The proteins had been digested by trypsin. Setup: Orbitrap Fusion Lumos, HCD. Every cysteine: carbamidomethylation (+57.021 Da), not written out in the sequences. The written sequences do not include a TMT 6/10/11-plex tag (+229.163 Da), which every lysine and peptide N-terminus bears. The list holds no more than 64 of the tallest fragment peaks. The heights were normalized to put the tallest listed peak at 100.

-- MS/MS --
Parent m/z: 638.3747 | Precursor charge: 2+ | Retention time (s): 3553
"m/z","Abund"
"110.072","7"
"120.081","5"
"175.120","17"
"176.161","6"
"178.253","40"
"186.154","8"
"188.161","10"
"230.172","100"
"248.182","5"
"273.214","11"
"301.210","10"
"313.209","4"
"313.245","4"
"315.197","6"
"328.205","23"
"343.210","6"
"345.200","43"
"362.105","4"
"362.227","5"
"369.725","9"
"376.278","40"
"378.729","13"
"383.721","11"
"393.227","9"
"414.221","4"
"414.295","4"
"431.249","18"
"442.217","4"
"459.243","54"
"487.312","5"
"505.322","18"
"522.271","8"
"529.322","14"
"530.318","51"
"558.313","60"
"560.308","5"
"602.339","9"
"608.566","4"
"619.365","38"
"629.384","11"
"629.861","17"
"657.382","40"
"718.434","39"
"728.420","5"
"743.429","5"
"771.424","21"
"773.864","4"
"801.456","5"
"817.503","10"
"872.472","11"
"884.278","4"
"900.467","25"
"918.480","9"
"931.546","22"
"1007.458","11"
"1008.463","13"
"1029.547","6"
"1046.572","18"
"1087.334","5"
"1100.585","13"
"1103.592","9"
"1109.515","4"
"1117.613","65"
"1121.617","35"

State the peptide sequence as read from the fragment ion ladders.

The precursor appears at m/z 638.3747 with charge 2+; its neutral mass is 1274.735 Da.

y series (read from the C-terminus; start 19.018, water plus a proton):
y1 376.278: +357.260 = K(+229.16)
y2 505.322: +129.044 = E
y3 619.365: +114.043 = N
y4 718.434: +99.069 = V
y5 817.503: +99.069 = V
y6 931.546: +114.043 = N
The gap from the last y ion to the whole peptide (MH+) is 344.20, which corresponds to D with the terminal +229.16

We read the b series from the N-terminus, starting from a proton (1.007):
b1 345.200: +344.193 = D with the terminal +229.16
b2 459.243: +114.043 = N
b3 558.313: +99.070 = V
b4 657.382: +99.069 = V
b5 771.424: +114.042 = N
b6 900.467: +129.043 = E
The whole peptide (MH+ - H2O) lies 357.26 above the last b ion, matching K(+229.16)

Match: DNVVNEK, calculated mass 1274.724 Da.

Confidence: 99%
Annotated peaks:
| m/z | ion |
|---|---|
| 376.278 | y1 |
| 505.322 | y2 |
| 619.365 | y3 |
| 718.434 | y4 |
| 817.503 | y5 |
| 931.546 | y6 |
| 345.200 | b1 |
| 459.243 | b2 |
| 558.313 | b3 |
| 657.382 | b4 |
| 771.424 | b5 |
| 900.467 | b6 |
| 487.312 | y2-H2O |
| 602.339 | y3-NH3 |
| 442.217 | b2-NH3 |
| 431.249 | a2 |
| 530.318 | a3 |
| 629.384 | a4 |
| 743.429 | a5 |
| 872.472 | a6 |
| 629.861 | prec-NH3++ |
| 230.172 | cleaved tag |